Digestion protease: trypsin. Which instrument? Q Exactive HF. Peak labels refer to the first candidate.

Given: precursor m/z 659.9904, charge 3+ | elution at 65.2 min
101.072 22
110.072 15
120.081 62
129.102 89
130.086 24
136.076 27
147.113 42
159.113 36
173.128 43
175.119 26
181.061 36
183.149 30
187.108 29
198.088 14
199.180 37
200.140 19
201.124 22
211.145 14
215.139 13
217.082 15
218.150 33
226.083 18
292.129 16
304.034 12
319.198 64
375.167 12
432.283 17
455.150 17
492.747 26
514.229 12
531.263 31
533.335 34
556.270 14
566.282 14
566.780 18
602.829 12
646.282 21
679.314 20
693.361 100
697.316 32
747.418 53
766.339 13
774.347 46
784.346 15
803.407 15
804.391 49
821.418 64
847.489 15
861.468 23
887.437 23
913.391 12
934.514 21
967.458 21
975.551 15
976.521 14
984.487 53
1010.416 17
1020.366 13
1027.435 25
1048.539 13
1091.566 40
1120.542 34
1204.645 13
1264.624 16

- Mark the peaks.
  y1 +K 147.113 | y2 +A 218.150 | y3 +T 319.198 | y4 +I 432.283 | y5 +T 533.335 | y6 +C[+57.0215] 693.361 | y7 +Q 821.418 | y8 +L 934.514 | y9 +N 1048.539 | y11 +SE 1264.624 | y1-18 129.102 | y1-17 130.086 | y2-18 200.140 | y2-17 201.124 | y7-18 803.407 | y7-17 804.391 | b2-17 226.083 | b4-18 455.150 | b5-18^2 292.129 | b6-17 697.316 | b7-17 784.346 | b8-17 913.391 | b9-17 1027.435 | a1 101.072 | int. C[+57.0215]TI 375.167

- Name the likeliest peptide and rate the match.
  QNDDKLSENLQC[+57.0215]TITAK (confident)

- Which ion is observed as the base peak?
  At m/z 693.361 the ion is y6, which denotes the last 6 residues (CTITAK), charge 1+.

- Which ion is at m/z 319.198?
  m/z 319.198 = y3; the last 3 residues (TAK), charge 1+.